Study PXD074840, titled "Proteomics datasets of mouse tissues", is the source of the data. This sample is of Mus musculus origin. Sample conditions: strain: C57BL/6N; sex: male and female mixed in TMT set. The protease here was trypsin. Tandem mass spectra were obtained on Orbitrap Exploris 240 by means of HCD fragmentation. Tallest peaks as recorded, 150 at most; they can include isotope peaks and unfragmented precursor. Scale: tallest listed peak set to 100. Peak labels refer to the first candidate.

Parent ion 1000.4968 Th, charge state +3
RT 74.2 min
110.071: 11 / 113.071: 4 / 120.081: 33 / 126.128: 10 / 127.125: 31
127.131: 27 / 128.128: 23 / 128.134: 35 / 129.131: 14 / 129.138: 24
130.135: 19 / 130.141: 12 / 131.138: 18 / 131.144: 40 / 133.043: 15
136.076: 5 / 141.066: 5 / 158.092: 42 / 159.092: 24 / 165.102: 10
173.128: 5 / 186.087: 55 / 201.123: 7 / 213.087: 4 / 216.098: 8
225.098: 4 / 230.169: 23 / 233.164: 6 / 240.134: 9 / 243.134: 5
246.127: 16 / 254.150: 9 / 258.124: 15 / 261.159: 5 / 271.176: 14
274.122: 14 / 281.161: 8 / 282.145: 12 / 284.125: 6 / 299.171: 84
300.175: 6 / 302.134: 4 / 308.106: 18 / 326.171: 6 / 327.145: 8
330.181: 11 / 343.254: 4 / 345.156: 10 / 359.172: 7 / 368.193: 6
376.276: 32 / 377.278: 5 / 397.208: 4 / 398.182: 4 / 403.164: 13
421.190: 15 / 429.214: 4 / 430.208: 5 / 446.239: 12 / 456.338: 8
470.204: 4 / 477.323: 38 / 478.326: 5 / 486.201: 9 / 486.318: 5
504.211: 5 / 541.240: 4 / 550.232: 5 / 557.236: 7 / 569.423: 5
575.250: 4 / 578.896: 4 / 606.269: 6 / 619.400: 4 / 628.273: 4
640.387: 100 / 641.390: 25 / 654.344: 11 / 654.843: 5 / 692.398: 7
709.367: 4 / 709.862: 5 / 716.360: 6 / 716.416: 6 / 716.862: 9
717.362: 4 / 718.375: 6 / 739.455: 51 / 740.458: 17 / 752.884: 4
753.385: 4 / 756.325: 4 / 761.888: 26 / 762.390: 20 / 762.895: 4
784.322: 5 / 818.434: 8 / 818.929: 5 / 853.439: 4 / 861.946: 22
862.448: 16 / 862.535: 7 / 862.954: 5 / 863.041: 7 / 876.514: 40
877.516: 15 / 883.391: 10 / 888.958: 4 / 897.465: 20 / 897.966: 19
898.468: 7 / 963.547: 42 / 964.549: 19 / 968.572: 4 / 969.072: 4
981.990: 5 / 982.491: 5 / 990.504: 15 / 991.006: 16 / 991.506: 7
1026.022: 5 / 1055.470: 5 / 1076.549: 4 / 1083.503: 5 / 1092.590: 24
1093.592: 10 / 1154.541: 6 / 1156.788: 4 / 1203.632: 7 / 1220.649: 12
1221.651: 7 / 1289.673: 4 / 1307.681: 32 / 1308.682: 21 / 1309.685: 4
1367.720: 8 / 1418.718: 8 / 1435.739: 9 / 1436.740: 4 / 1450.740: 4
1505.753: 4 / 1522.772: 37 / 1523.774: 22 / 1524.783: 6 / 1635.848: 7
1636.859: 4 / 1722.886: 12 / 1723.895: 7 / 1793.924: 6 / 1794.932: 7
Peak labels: 376.28 -> y1, 477.32 -> y2, 640.39 -> y3, 739.46 -> y4, 876.51 -> y5, 963.55 -> y6, 1092.59 -> y7, 1220.65 -> y8, 1307.68 -> y9, 654.34 -> y9²⁺, 1435.74 -> y10, 718.38 -> y10²⁺, 1522.77 -> y11, 761.89 -> y11²⁺, 1635.85 -> y12, 818.43 -> y12²⁺, 1722.89 -> y13, 861.95 -> y13²⁺, 1793.92 -> y14, 897.47 -> y14²⁺, 990.50 -> y15²⁺, 1026.02 -> y16²⁺, 1076.55 -> y17²⁺, 186.09 -> b2, 299.17 -> b3, 446.24 -> b4, 606.27 -> b5, 1203.63 -> y8-NH3, 1289.67 -> y9-H2O, 1418.72 -> y10-NH3, 709.37 -> y10-H2O²⁺, 709.86 -> y10-NH3²⁺, 1505.75 -> y11-NH3, 752.88 -> y11-H2O²⁺, 853.44 -> y13-NH3²⁺, 888.96 -> y14-NH3²⁺, 981.99 -> y15-NH3²⁺, 281.16 -> b3-H2O, 282.15 -> b3-NH3, 429.21 -> b4-NH3, 158.09 -> a2, 271.18 -> a3, 173.13 -> internal-SI-CO, 201.12 -> internal-SI, 216.10 -> internal-SQ, 225.10 -> internal-SH, 233.16 -> internal-LF-CO, 243.13 -> internal-LE, 246.13 -> internal-C[Carbamidomethyl]L-CO, 258.12 -> internal-AW, 261.16 -> internal-LF, 274.12 -> internal-C[Carbamidomethyl]L, 284.13 -> internal-ETA-H2O, 302.13 -> internal-ETA, 308.11 -> internal-FC[Carbamidomethyl], 327.15 -> internal-WAS-H2O, 345.16 -> internal-WAS, 359.17 -> internal-TAW, 403.16 -> internal-C[Carbamidomethyl]LE, 421.19 -> internal-LFC[Carbamidomethyl], 430.21 -> internal-TAWA, 504.21 -> internal-C[Carbamidomethyl]LET, 550.23 -> internal-FC[Carbamidomethyl]LE, 110.07 -> imm H, 120.08 -> imm F, 133.04 -> imm C(cam), 136.08 -> imm Y, 159.09 -> imm W, 230.17 -> whole tag, 126.13 -> reporter, 127.13 -> reporter, 127.13 -> reporter, 128.13 -> reporter, 128.13 -> reporter, 129.13 -> reporter, 129.14 -> reporter, 130.14 -> reporter, 130.14 -> reporter, 131.14 -> reporter, 131.14 -> reporter, 300.18 -> b3 iso1, 377.28 -> y1 iso1, 478.33 -> y2 iso1, 641.39 -> y3 iso1, 654.84 -> y9²⁺ iso1, 740.46 -> y4 iso1, 753.39 -> y11-H2O²⁺ iso1, 762.39 -> y11²⁺ iso1, 762.90 -> y11²⁺ iso2, 818.93 -> y12²⁺ iso1, 862.45 -> y13²⁺ iso1, 862.95 -> y13²⁺ iso2, 877.52 -> y5 iso1, 897.97 -> y14²⁺ iso1, 898.47 -> y14²⁺ iso2, 964.55 -> y6 iso1, 982.49 -> y15-NH3²⁺ iso1, 991.01 -> y15²⁺ iso1, 991.51 -> y15²⁺ iso2, 1093.59 -> y7 iso1, 1221.65 -> y8 iso1, 1308.68 -> y9 iso1, 1309.69 -> y9 iso2, 1436.74 -> y10 iso1, 1523.77 -> y11 iso1, 1524.78 -> y11 iso2, 1636.86 -> y12 iso1, 1723.90 -> y13 iso1, 1794.93 -> y14 iso1
Leading candidate: NALFC[Carbamidomethyl]LETAWASISQSQESHVYTK[TMT6plex], 99%
PTMs: carbamidomethylation on C5 and a TMT 6/10/11-plex tag on K24
Molecular formula: C130[13C]4H204N33[15N]O42S
Precursor error: -0.4 ppm
Share of listed intensity explained: 87%
Backbone bonds with an ion: 21 of 23
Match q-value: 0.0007
Protein: Pregnancy zone protein (Pzp, Q61838)
Protein's organism: Mus musculus
Neutral mass: 2998.469 Da
Order not fixed by the main ion series: N1-A2, L6-E7